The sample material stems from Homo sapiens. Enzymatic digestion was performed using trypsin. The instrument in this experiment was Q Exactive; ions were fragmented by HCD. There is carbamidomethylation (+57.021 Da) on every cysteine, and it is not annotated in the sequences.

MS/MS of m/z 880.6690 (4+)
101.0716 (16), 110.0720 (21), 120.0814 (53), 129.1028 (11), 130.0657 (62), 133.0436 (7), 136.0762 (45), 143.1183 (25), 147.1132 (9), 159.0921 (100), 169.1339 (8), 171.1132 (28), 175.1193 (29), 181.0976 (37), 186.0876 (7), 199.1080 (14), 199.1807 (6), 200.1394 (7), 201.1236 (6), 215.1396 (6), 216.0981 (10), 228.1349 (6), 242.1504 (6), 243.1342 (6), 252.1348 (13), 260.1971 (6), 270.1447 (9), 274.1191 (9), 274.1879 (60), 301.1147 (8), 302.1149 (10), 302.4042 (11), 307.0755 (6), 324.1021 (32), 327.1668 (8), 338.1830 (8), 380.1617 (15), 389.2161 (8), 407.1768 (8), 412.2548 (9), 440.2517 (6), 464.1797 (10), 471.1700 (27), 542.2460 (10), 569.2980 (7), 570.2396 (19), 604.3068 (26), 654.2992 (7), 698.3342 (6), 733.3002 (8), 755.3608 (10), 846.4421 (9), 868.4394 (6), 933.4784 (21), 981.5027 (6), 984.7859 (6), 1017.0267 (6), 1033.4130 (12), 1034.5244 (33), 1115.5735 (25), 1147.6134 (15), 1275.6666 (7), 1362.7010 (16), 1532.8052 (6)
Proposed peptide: YCFVYGQDWAPTAGLEEGISQITSK(+114.04)SQDVR
P(correct): 99%
PTMs: a diglycine remnant of ubiquitin on K25
Molecular formula: C154H231N41O52S
Calculated monoisotopic mass: 3518.6412 Da
Matched intensity: 78%
Backbone bonds with an ion: 17 of 29
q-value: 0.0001
Species: Homo sapiens
Residues whose order the peaks leave open: Y1-C2, G6-D8, W9-A10, P11-E17, G18-I19, S26-Q27
Peaks accounted for:
101.0716 16 Q immonium
110.0720 21 ?
120.0814 53 F immonium
129.1028 11 ?
130.0657 62 ?
133.0436 7 C(cam) immonium
136.0762 45 Y immonium
143.1183 25 internal-GL-CO
147.1132 9 ?
159.0921 100 W immonium
169.1339 8 ?
171.1132 28 internal-GL
175.1193 29 y1
181.0976 37 internal-PT-H2O
186.0876 7 internal-GQ
199.1080 14 internal-PT
199.1807 6 ?
200.1394 7 ?
201.1236 6 internal-IS
215.1396 6 internal-IT
216.0981 10 internal-SQ
228.1349 6 ?
242.1504 6 internal-QI
243.1342 6 internal-LE
252.1348 13 internal-APT-H2O
260.1971 6 ?
270.1447 9 internal-APT
274.1191 9 internal-DW-CO
274.1879 60 y2
301.1147 8 internal-GQD
302.1149 10 internal-DW
302.4042 11 ?
307.0755 6 ?
324.1021 32 b2
327.1668 8 internal-PTAG
338.1830 8 ?
380.1617 15 ?
389.2161 8 y3
407.1768 8 internal-CFV
412.2548 9 ?
440.2517 6 internal-PTAGL
464.1797 10 internal-YGQD
471.1700 27 b3
542.2460 10 a4
569.2980 7 internal-PTAGLE
570.2396 19 b4
604.3068 26 y5
654.2992 7 ?
698.3342 6 ?
733.3002 8 b5
755.3608 10 ?
846.4421 9 y6
868.4394 6 ?
933.4784 21 y7
981.5027 6 ?
984.7859 6 ?
1017.0267 6 ?
1033.4130 12 b8
1034.5244 33 y8
1115.5735 25 y20^2
1147.6134 15 y9
1275.6666 7 y10
1362.7010 16 y11
1532.8052 6 y13